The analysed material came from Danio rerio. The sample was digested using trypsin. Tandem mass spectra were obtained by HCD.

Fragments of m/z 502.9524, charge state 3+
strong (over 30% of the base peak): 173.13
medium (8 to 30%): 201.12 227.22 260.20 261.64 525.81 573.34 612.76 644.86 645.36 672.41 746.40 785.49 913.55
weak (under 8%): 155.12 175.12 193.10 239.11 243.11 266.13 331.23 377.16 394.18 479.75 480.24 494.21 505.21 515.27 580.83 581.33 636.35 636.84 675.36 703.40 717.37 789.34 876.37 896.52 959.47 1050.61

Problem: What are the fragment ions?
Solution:
260.20 y2 +LK
331.23 y3 +A
573.34 y5 +NQ
672.41 y6 +V
785.49 y7 +L
913.55 y8 +Q
1050.61 y9 +H
525.81 y9++
703.40 y12++ +VQQ
201.12 b2 +TV
896.52 y8-NH3
581.33 y10-NH3++
645.36 y11-NH3++
173.13 a2
243.11 internal NQ
266.13 internal QH
394.18 internal QQH

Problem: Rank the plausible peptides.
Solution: TVQQHQLVNQALK (0.99)

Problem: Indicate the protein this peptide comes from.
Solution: BolA-like protein 3 (bola3, Q6DC87), residues 74 to 86.

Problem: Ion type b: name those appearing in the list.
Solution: b2.